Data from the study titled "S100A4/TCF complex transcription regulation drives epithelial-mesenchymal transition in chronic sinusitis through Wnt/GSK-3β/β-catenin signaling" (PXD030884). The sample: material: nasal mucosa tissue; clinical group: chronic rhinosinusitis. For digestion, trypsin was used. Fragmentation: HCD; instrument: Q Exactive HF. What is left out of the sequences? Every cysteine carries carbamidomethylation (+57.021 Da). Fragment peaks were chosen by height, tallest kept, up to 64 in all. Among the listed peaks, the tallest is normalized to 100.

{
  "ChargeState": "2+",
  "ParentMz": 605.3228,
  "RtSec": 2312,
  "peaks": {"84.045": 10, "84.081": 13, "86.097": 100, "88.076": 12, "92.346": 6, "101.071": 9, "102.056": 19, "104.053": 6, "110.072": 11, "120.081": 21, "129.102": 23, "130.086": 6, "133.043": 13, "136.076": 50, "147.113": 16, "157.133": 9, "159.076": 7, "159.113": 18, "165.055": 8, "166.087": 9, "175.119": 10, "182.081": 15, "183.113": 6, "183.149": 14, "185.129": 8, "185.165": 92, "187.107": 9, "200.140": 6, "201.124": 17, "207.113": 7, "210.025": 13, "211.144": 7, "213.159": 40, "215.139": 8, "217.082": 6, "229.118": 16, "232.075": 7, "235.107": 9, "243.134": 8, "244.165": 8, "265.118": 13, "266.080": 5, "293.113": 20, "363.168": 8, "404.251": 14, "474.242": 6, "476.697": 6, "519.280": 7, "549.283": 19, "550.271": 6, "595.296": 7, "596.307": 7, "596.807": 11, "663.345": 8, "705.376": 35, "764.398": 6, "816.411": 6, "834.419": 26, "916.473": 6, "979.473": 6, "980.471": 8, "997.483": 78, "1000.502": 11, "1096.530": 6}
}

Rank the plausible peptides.
LVYESVDGTVK
Estimated confidence: confident

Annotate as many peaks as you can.
* 86.097 = Imm-L/I
* 185.165 = a2
* 997.483 = y9
* 136.076 = Imm-Y
* 213.159 = b2
* 705.376 = y7
* 834.419 = y8
* 129.102 = y1-H2O
* 293.113 = internal YE
* 102.056 = Imm-E
* 159.113 = internal SV-CO
* 201.124 = internal TV
* 147.113 = y1
* 404.251 = y4
* 265.118 = internal YE-CO
* 84.081 = Imm-K-NH3
* 596.807 = prec-NH3++
* 84.045 = Imm-E-H2O
* 187.107 = internal SV
* 159.076 = internal GT
* 519.280 = y5
* 217.082 = internal ES
* 183.113 = internal TV-H2O
* 816.411 = y8-H2O
* 130.086 = y1-NH3
* 979.473 = y9-H2O

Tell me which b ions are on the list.
b2.